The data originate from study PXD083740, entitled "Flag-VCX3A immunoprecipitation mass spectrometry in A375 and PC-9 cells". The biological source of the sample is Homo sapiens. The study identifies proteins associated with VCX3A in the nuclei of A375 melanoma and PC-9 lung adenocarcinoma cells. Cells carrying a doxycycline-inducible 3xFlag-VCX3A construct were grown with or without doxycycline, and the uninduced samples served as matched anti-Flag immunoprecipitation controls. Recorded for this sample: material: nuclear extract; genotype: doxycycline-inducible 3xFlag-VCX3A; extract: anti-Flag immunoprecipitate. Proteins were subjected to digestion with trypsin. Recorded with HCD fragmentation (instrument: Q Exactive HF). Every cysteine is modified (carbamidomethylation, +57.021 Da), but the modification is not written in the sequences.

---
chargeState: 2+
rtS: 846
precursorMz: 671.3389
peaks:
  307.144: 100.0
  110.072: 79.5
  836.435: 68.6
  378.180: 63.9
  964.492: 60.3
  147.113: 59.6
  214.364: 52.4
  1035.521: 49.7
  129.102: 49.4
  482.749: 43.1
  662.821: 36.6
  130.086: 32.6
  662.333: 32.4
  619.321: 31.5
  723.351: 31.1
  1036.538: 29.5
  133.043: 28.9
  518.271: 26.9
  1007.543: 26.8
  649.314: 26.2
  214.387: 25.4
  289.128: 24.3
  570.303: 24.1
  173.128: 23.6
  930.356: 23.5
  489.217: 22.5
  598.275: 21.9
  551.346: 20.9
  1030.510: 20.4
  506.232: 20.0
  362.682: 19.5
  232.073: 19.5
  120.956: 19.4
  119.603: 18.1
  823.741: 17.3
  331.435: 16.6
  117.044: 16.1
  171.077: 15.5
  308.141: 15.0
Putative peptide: SDRHNLLQACK
Match confidence: 99%
Elemental formula: C54H92N20O18S
Monoisotopic mass: 1340.6619 Da
Precursor error: +1.0 ppm
Matched intensity: 69%
Backbone bonds with an ion: 6 of 10
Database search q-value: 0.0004
Neutral mass: 1340.663 Da
Order taken from the database: S1-D2, R3-L6
Assigned peaks:
307.144: y(2)
110.072: imm. H
836.435: b(7)
378.180: y(3)
964.492: b(8)
147.113: y(1)
1035.521: b(9)
129.102: y(1)-H2O
482.749: b(8)(2+)
662.821: parent-NH3(2+)
130.086: y(1)-NH3
662.333: parent-H2O(2+)
619.321: y(5)
723.351: b(6)
133.043: imm. C(cam)
518.271: b(9)(2+)
570.303: y(9)(2+)
489.217: y(4)-NH3
598.275: b(10)(2+)
506.232: y(4)
232.073: internal-AC